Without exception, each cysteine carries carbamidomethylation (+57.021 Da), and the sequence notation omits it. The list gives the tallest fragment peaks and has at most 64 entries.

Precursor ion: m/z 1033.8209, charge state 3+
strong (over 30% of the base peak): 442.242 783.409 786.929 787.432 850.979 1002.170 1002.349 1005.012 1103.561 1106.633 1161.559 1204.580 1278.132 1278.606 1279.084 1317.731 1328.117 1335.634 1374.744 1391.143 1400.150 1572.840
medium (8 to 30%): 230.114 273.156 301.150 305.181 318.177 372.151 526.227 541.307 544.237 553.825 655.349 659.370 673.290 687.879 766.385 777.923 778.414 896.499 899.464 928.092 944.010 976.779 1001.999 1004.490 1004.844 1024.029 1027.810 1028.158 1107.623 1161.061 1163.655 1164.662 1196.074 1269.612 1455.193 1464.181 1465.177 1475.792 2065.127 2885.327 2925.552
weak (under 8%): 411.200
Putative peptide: ATGAQDFSDCCGQKPTGPGGPLIQNVHASK selected as M+1
Match confidence: good
Chemical formula: C129H204N40O45S2; Theoretical neutral mass: 3097.4346 Da; Share of listed intensity explained: 69%; Protein's organism: Homo sapiens; Observed mass: 3098.441 Da (M+1 peak); Residues whose order the peaks leave open: A1-G3, C10-Q13, P18-G19, P21-L22, A28-K30
Identified fragments: 1572.840 is y16; 1204.580 is y23(2+); 1335.634 is y25(2+); 850.979 is y17(2+); 1278.132 is y24(2+); 787.432 is y16(2+) isotope; 442.242 is y4; 1161.559 is y22(2+) isotope; 1103.561 is y21(2+); 786.929 is y16(2+); 1317.731 is y13; 1106.633 is y10; 1391.143 is y26-17(2+); 783.409 is y7; 1374.744 is y14; 544.237 is b6; 230.114 is b3; 273.156 is a4; 1161.061 is y22(2+); 896.499 is y8; 526.227 is b6-18; 1269.612 is y24-17(2+); 687.879 is y14(2+); 301.150 is b4; 659.370 is y13(2+); 372.151 is GAQD internal; 655.349 is y6; 1164.662 is y11 isotope; 1027.810 is parent-17(3+); 1196.074 is y23-17(2+); 1163.655 is y11; 305.181 is y3; 1475.792 is y15; 1455.193 is y28-17(2+); 778.414 is y16-17(2+); 766.385 is y7-17; 777.923 is y16-18(2+); 673.290 is b7-18; 541.307 is y5; 553.825 is y10(2+); 411.200 is b5-18

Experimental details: Organism(s): Homo sapiens. Recorded for this sample: strain: U2OS; treatment: hydroxyurea; time: 24 h; extract: His10-SUMO-2 conjugate purification (denaturing). The peptides result from digestion with trypsin. Fragmentation = HCD.